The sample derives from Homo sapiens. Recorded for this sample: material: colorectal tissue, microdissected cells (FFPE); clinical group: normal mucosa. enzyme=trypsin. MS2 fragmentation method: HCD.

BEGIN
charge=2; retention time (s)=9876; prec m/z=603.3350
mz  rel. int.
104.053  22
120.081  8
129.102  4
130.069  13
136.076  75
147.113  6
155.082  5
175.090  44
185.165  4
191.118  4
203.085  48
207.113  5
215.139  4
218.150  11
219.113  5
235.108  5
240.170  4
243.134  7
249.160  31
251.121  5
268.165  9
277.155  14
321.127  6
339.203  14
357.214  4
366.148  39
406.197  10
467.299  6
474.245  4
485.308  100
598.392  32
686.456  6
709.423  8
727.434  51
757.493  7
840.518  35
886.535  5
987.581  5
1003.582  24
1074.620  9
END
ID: MAYLQ[Deamidated]IPGIAK, 99%
Molecular formula: C56H92N12O15S
Monoisotopic mass: 1204.6526 Da
Intensity explained: 86%
Bonds covered: 8 of 10
Protein match: Calcium-activated chloride channel regulator 1 (CLCA1, A8K7I4)
Position in protein: 550-560
Marked peaks: 147.113 y1+, 218.150 y2+, 485.308 y5+, 598.392 y6+, 727.434 y7+, 840.518 y8+, 1003.582 y9+, 1074.620 y10+, 203.085 b2+, 366.148 b3+, 129.102 y1-H2O+, 175.090 a2+, 155.082 PG internal, 207.113 AY-CO internal, 215.139 LQ[Deamidated]-CO internal, 235.108 AY internal, 243.134 LQ[Deamidated] internal, 249.160 YL-CO internal, 268.165 IPG internal, 277.155 YL internal, 339.203 PGIA internal, 406.197 YLQ[Deamidated] internal, 104.053 imm(M), 136.076 imm(Y)